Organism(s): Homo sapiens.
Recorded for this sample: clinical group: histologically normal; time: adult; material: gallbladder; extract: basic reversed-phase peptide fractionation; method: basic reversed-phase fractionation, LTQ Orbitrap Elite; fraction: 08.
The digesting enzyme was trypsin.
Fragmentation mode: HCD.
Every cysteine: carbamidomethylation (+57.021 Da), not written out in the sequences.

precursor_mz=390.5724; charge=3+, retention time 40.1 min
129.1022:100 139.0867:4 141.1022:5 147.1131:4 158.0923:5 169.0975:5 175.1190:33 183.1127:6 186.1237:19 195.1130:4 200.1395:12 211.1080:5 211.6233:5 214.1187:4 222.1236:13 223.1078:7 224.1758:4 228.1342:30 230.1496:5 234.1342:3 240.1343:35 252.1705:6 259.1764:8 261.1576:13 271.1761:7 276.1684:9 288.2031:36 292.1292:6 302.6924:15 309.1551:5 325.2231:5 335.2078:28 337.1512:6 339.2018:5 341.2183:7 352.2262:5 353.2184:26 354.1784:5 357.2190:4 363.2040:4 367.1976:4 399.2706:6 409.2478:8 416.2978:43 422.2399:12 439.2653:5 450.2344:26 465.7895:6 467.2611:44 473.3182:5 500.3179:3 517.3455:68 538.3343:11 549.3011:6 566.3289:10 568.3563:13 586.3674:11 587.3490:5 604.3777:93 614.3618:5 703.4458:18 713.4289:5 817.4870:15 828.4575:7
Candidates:
* (pyro)-QKLNVSTKLR 0.99
Modifications: cyclisation to pyroglutamate on the N-terminus | Elemental formula: C51H92N16O15 | Share of listed intensity explained: 72% | Species: Homo sapiens | Observed mass: 1168.695 Da
Annotated peaks: {"y1+ +R": 175.1190, "y2+ +L": 288.2031, "y3+ +K": 416.2978, "y4+ +T": 517.3455, "y4++": 259.1764, "y5+ +S": 604.3777, "y5++": 302.6924, "y6+ +V": 703.4458, "y6++": 352.2262, "y7+ +N": 817.4870, "y7++": 409.2478, "y8++ +L": 465.7895, "b2+ +(pyro)-QK": 240.1343, "b3+ +L": 353.2184, "b4+ +N": 467.2611, "b4++": 234.1342, "b5+ +V": 566.3289, "y1-NH3+": 158.0923, "y2-NH3+": 271.1761, "y3-NH3+": 399.2706, "y3-NH3++": 200.1395, "y4-NH3+": 500.3179, "y5-H2O+": 586.3674, "y5-NH3+": 587.3490, "b2-H2O+": 222.1236, "b2-NH3+": 223.1078, "b3-H2O+": 335.2078, "b4-NH3+": 450.2344, "b5-NH3+": 549.3011, "a3+": 325.2231, "a4+": 439.2653, "a5+": 538.3343, "int. NV-CO": 186.1237, "int. NV": 214.1187, "int. LN": 228.1342, "int. TK": 230.1496}